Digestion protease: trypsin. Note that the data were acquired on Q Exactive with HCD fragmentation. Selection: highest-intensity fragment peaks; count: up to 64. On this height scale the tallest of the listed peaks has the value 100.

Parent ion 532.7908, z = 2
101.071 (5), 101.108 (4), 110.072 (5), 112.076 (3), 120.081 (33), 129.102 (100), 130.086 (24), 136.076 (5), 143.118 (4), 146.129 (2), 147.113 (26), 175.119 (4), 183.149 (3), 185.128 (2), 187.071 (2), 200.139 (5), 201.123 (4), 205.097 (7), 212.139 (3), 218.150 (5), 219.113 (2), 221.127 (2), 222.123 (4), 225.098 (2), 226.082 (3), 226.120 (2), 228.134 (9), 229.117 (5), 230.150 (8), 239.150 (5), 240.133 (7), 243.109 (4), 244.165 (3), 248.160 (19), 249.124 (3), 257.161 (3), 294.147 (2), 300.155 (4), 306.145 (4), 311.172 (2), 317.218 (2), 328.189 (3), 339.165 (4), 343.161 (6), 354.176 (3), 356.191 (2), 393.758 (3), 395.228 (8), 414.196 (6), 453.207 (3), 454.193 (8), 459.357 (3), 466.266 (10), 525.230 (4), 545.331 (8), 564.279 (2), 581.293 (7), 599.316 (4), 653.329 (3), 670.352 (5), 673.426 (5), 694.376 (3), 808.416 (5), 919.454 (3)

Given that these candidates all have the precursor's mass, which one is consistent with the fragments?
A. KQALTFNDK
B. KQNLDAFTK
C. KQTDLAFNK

It's B: KQNLDAFTK. For the b and y ions, the match counts are 3 for A, 10 for B and 4 for C.

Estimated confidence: confident
Peaks accounted for:
- imm. Q, 101.071
- a1, 101.108
- imm. F, 120.081
- y1-H2O, 129.102
- y1-NH3, 130.086
- y1, 147.113
- internal DA, 187.071
- internal NL-CO, 200.139
- internal LD-CO, 201.123
- internal AF, 219.113
- internal FT-CO, 221.127
- internal NL, 228.134
- internal LD, 229.117
- y2-H2O, 230.150
- b2-H2O, 239.150
- b2-NH3, 240.133
- internal QN, 243.109
- y2, 248.160
- internal FT, 249.124
- b2, 257.161
- internal LDA, 300.155
- internal NLD, 343.161
- b3-NH3, 354.176
- internal QNL, 356.191
- y3, 395.228
- internal NLDA, 414.196
- y4, 466.266
- y5, 581.293
- b5, 599.316
- b6-NH3, 653.329
- b6, 670.352
- y6, 694.376
- y7, 808.416
- y8-NH3, 919.454